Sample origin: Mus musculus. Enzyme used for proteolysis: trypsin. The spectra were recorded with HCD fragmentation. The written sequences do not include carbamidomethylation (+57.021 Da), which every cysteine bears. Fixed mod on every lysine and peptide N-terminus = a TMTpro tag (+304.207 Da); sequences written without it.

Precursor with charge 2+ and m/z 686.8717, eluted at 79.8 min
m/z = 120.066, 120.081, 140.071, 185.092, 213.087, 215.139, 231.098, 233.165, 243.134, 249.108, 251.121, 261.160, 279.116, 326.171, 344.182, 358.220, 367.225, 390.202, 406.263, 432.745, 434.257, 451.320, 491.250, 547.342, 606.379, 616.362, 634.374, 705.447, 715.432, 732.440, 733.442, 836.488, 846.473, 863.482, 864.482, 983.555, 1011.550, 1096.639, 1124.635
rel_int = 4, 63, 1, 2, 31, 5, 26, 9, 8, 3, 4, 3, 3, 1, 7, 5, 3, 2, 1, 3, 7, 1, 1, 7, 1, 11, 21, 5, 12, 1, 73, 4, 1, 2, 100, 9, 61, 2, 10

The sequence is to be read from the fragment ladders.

The precursor at m/z 686.8717 with charge 2+ has a neutral mass of 1371.729 Da.

b series, read from the N-terminus, starting from a proton (1.007):
b1 434.257: +433.250 = E with the terminal +304.21
b2 547.342: +113.085 = L/I
b3 634.374: +87.032 = S
b4 733.442: +99.068 = V
b5 864.482: +131.040 = M
b6 1011.550: +147.068 = F
b7 1124.635: +113.085 = L/I
Step from the last b ion to MH+ less water: 230.09 = a gap consistent with E + T, or M + V

These steps get as far as ELSVMFL<230.09>, leaving the gaps open. L stands for leucine or isoleucine, which have the same mass.

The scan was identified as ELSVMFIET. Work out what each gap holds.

230.09: ET, 230.090 by calculation
Total: 1371.728 Da calculated, 1371.729 Da from the precursor.

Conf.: firm
Peaks accounted for:
120.066,y1
120.081,F immonium
215.139,int IE-CO
231.098,y2-H2O
233.165,int FI-CO
243.134,int IE
249.108,y2
251.121,int MF-CO
261.160,int FI
279.116,int MF
344.182,y3-H2O
390.202,int FIE
406.263,a1
434.257,b1
491.250,y4-H2O
547.342,b2
606.379,a3
616.362,b3-H2O
634.374,b3
705.447,a4
715.432,b4-H2O
733.442,b4
836.488,a5
846.473,b5-H2O
864.482,b5
983.555,a6
1011.550,b6
1096.639,a7
1124.635,b7